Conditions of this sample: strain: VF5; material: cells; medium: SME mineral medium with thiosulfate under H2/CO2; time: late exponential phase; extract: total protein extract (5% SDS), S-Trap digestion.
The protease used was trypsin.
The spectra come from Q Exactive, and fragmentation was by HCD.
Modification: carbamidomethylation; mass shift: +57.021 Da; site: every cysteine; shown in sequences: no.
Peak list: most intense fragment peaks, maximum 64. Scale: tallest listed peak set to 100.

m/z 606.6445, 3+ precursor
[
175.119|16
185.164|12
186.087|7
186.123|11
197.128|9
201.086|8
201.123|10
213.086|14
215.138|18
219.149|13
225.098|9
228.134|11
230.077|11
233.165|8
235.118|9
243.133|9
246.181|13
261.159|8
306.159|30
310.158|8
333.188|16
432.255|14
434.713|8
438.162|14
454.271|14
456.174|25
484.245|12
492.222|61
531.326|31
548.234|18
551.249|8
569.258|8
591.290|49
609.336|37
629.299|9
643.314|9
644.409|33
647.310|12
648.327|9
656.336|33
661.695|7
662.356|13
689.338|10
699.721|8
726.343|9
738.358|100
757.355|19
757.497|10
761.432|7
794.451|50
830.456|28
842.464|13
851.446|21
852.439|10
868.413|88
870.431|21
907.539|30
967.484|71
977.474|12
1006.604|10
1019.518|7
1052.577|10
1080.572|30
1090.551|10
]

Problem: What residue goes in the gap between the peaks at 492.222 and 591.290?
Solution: The peaks are 99.068 apart, matching valine (V) with residue mass 99.068.

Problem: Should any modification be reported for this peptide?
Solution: No, nothing to report.

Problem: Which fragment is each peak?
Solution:
175.12 y1 +R
306.16 y2 +M
492.22 y4 +GE
591.29 y5 +V
738.36 y6 +F
851.45 y7 +I
656.34 b6
868.41 b8 +PD
434.71 b8++
967.48 b9 +V
484.25 b9++
1080.57 b10 +I
1052.58 a10
213.09 DP internal
233.17 IF-CO internal
261.16 IF internal

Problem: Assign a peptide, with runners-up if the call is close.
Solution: AALREDPDVIFVGEMR (confidence 99%)
Apparently also in the isolation window: IGTM[Oxidation]EVESALVSHPDVAEAAVIGKPHEVK (5+, m/z 606.72): y2 246.18, b5 548.23, y5 609.34, b6 647.31, y7 794.45, y8 907.54, y9 1006.60